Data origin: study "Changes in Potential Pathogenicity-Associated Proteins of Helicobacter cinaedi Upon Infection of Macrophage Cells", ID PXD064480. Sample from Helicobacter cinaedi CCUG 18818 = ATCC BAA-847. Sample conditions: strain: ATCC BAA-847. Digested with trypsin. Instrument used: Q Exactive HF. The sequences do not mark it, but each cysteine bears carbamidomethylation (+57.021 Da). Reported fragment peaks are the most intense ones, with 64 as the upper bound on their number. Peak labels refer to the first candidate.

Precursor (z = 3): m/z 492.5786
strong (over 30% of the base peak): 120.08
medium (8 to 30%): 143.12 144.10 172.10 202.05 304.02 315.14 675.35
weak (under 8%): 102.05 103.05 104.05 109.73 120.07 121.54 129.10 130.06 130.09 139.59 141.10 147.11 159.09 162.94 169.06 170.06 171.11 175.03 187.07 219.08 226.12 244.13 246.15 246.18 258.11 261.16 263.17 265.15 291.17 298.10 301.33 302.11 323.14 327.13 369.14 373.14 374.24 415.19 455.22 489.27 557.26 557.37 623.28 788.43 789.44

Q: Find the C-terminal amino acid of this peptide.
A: Lysine, K.

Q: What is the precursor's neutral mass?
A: 1474.714 Da, found by subtracting 1.00728 from the m/z and multiplying the difference by 3.

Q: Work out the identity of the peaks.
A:
y(1) 147.11
y(2) 261.16
y(3) 374.24
y(4) 489.27
y(5) 675.35
y(6) 788.43
b(2) 171.11
b(6) 557.26
y(1)-H2O 129.10
y(1)-NH3 130.09
y(2)-NH3 244.13
a(2) 143.12
int GEA 258.11
Imm-E 102.05
Imm-M 104.05
Imm-W 159.09

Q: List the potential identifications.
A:
  GIEGEAMLWDLNK (prob. 0.99)

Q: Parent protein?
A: cysteine desulfurase (nifS, A0AAI8QG93), residues 304 to 316.

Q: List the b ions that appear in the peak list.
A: b2 and b6.